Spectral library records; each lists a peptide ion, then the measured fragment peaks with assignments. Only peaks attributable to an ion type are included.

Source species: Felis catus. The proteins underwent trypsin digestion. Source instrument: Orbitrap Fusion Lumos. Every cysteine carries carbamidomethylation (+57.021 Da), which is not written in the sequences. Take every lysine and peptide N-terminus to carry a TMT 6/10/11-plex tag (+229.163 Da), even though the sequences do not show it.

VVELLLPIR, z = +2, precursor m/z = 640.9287
> 112.087, 3 imm. R-NH3
> 158.092, 4 y1-NH3
> 175.119, 50 y1
> 183.149, 15 int LP-CO
> 211.144, 12 int LP
> 230.170, 62 tag ion
> 243.135, 3 int EL
> 271.177, 9 y2-NH3
> 301.244, 28 a1
> 329.238, 44 b1
> 342.202, 5 int VEL
> 356.217, 3 int ELL
> 368.229, 42 y3-NH3
> 385.256, 19 y3
> 400.312, 4 a2
> 428.307, 19 b2
> 455.286, 5 int VELL
> 481.313, 6 y4-NH3
> 498.340, 9 y4
> 529.355, 6 a3
> 557.350, 46 b3
> 611.424, 10 y5
> 631.924, 6 precursor-H2O++
> 670.433, 74 b4
> 724.507, 31 y6
> 755.522, 7 a5
> 783.517, 100 b5
> 853.550, 28 y7
> 868.601, 3 a6
> 896.601, 60 b6
> 952.617, 74 y8
Match confidence: firm